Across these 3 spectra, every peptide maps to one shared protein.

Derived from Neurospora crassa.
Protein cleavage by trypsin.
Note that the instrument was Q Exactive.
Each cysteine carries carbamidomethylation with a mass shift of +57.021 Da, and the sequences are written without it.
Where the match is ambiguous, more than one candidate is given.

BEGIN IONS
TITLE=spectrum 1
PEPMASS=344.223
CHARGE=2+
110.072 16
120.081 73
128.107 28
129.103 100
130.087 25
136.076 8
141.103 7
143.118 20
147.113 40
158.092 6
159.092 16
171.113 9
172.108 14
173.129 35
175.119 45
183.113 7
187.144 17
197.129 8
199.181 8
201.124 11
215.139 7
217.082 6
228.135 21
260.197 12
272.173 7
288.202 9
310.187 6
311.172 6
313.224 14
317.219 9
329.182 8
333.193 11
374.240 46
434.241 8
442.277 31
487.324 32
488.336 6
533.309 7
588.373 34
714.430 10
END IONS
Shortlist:
  VTIGGLK, 0.99
Ion assignments:
* 129.103 = y1-H2O
* 130.087 = y1-NH3
* 147.113 = y1
* 173.129 = a2
* 183.113 = b2-H2O
* 201.124 = b2
* 228.135 = IGG internal
* 260.197 = y2
* 317.219 = y3
* 329.182 = TIGG internal
* 374.240 = y4
* 487.324 = y5
* 588.373 = y6

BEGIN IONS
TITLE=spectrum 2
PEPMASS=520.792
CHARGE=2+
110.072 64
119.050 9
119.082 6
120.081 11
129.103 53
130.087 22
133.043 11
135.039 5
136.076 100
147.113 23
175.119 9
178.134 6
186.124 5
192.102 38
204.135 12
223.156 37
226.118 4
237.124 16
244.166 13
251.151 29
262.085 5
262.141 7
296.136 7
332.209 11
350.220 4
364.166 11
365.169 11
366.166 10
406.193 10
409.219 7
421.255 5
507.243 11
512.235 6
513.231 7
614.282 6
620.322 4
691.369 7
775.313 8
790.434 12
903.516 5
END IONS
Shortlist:
  HLVAITGSDK, 0.99
Ion assignments:
* 110.072 = imm. H
* 129.103 = y1-H2O
* 130.087 = y1-NH3
* 147.113 = y1
* 223.156 = a2
* 251.151 = b2
* 262.141 = y2
* 332.209 = b3-H2O
* 350.220 = b3
* 406.193 = y4
* 421.255 = b4
* 507.243 = y5
* 620.322 = y6
* 691.369 = y7
* 790.434 = y8
* 903.516 = y9

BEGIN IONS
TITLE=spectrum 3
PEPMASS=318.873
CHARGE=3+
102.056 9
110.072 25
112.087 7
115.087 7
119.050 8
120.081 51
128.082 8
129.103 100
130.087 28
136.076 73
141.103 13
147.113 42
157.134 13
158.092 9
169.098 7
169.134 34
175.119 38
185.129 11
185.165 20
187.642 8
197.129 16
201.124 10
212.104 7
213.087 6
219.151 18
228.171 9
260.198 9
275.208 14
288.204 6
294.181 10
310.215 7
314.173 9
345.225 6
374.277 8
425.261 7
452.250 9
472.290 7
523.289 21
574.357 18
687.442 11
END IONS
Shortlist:
  APVLAEVKK, 0.99
Ion assignments:
* 102.056 = imm. E
* 129.103 = y1-H2O
* 130.087 = y1-NH3
* 141.103 = a2
* 147.113 = y1
* 169.098 = b2
* 187.642 = y3²⁺
* 275.208 = y2
* 310.215 = PVL internal
* 314.173 = LAE internal
* 374.277 = y3
* 574.357 = y5
* 687.442 = y6

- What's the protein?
  Uncharacterized protein (NCU07409, Q7S0U6).

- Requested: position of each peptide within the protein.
  HLVAITGSDK (154-163), APVLAEVKK (404-412), VTIGGLK (526-532).

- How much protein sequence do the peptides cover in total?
  The protein has 567 residues and they cover 26 of them (5%).